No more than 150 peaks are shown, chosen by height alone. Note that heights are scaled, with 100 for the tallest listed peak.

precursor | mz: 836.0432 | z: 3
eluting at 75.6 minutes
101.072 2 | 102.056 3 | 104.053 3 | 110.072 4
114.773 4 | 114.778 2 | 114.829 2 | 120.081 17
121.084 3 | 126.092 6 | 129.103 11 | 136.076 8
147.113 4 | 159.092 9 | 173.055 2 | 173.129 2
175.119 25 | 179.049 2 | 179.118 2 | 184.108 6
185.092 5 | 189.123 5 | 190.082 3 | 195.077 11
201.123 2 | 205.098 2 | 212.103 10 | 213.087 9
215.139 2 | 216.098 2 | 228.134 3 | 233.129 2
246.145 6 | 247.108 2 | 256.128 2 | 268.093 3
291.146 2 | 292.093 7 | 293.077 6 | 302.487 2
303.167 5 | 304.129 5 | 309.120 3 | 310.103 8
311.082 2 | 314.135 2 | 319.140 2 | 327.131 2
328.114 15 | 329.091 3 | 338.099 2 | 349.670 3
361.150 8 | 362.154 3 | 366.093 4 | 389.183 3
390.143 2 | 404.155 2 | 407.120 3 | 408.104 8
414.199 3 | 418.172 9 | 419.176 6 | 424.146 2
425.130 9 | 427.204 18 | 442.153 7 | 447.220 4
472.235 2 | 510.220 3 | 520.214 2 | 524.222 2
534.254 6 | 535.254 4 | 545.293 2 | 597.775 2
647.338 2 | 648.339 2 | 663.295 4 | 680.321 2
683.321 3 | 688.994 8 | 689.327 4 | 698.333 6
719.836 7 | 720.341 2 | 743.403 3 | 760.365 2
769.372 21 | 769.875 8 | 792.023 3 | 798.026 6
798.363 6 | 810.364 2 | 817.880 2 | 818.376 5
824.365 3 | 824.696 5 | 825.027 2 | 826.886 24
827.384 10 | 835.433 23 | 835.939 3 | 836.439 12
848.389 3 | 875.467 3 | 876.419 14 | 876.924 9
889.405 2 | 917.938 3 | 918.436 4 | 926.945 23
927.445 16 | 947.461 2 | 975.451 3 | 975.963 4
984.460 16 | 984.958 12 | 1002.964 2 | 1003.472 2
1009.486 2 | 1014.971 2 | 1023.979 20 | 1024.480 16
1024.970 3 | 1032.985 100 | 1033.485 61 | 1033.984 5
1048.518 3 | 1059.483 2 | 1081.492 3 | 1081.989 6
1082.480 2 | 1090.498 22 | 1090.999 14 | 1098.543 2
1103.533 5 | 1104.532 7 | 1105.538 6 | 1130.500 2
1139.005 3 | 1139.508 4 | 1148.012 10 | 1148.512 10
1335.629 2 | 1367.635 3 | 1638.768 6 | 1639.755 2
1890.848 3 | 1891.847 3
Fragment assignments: 175.12 y_1, 427.20 y_3, 698.33 y_5, 349.67 y_5 2+, 597.78 y_9 2+, 663.30 y_10 2+, 719.84 y_11 2+, 769.37 y_12 2+, 826.89 y_13 2+, 876.42 y_14 2+, 926.95 y_15 2+, 984.46 y_16 2+, 1032.99 y_17 2+, 1090.50 y_18 2+, 1148.01 y_19 2+, 798.03 y_20 3+, 212.10 b_2, 327.13 b_3, 442.15 b_4, 205.10 y_3-H2O 2+, 524.22 y_4-H2O, 680.32 y_5-H2O, 760.37 y_12-H2O 2+, 817.88 y_13-H2O 2+, 818.38 y_13-NH3 2+, 917.94 y_15-H2O 2+, 918.44 y_15-NH3 2+, 975.45 y_16-H2O 2+, 1023.98 y_17-H2O 2+, 1081.49 y_18-H2O 2+, 1081.99 y_18-NH3 2+, 1139.01 y_19-H2O 2+, 1139.51 y_19-NH3 2+, 195.08 b_2-NH3, 309.12 b_3-H2O, 310.10 b_3-NH3, 424.15 b_4-H2O, 425.13 b_4-NH3, 184.11 a_2, 173.13 internal TV-CO, 185.09 internal PD-CO, 201.12 internal TV, 213.09 internal PD, 314.14 internal PDT, 328.11 internal PDD, 104.05 immonium M, 110.07 immonium H, 720.34 y_11 2+ iso1, 769.88 y_12 2+ iso1, 798.36 y_20 3+ iso1, 827.38 y_13 2+ iso1, 876.92 y_14 2+ iso1, 927.45 y_15 2+ iso1, 984.96 y_16 2+ iso1, 1024.48 y_17-H2O 2+ iso1, 1033.49 y_17 2+ iso1, 1033.98 y_17 2+ iso2, 1091.00 y_18 2+ iso1, 1148.51 y_19 2+ iso1
Best match: NPDDPDTVDVIMHMLDRDHDR
Reliability: firm, 99%
Could also be: none found
PTMs: none
Chemical formula: C102H160N32O38S2
Calculated monoisotopic mass: 2505.1013 Da
Precursor error: +2.6 ppm
Explained intensity: 63%
Source protein: Filaggrin-2 (FLG2, Q5D862)
Location: 47-67
Order taken from the database: H13-D16, R17-D18, H19-D20

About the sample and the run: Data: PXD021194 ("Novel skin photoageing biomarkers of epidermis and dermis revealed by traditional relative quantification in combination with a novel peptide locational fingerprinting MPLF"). Sample species: Homo sapiens. Sample conditions: material: skin epidermis. The proteins underwent trypsin digestion. Recorded with HCD fragmentation (instrument: Q Exactive).